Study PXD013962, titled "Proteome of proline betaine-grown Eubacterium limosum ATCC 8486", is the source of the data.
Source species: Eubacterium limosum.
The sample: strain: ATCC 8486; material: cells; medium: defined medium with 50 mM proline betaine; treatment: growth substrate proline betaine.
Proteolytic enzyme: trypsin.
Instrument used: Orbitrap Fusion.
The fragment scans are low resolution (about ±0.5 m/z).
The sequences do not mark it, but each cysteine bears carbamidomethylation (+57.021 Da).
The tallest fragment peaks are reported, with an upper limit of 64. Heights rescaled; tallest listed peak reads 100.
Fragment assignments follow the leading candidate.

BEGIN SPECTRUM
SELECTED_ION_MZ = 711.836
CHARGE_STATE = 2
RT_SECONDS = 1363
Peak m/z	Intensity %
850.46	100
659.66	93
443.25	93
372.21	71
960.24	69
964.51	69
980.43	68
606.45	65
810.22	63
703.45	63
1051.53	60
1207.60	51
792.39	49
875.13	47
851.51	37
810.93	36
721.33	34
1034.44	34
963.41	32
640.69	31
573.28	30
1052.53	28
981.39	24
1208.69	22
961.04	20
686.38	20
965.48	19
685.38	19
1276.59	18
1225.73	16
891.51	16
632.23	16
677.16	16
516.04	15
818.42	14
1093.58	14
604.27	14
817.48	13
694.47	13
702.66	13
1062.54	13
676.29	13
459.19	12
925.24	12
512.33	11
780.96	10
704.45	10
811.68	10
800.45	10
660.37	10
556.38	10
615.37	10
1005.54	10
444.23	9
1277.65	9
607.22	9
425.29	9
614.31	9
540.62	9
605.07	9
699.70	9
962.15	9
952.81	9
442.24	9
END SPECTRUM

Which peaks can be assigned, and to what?
372.21: y(3); 425.29: y(4)-H2O; 442.24: b(4)-NH3; 443.25: y(4); 444.23: y(4) iso1; 459.19: b(4); 573.28: b(5); 604.27: y(10)++; 606.45: y(5); 817.48: b(7); 850.46: y(7); 851.51: y(7) iso1; 963.41: b(8)-NH3; 964.51: y(8); 965.48: y(8) iso1; 980.43: b(8); 981.39: b(8) iso1; 1034.44: b(9)-NH3; 1051.53: b(9); 1052.53: b(9) iso1; 1093.58: y(9); 1207.60: y(10); 1208.69: y(10) iso1; 1276.59: b(11); 1277.65: b(11) iso1

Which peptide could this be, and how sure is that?
SQNENPFYAPQK
Reliability: near certain
Other possibilities: none close

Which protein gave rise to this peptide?
NADH dehydrogenase (B2M23_16040, A0AAC9W4I4), residues 103 to 114; it is shared, with other genes numbering 1.

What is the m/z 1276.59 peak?
Peak m/z 1276.59 -> b(11): the first 11 residues (SQNENPFYAPQ), charge 1+.

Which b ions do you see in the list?
b4, b5, b7, b8, b9 and b11.

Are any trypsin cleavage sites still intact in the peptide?
No site was missed.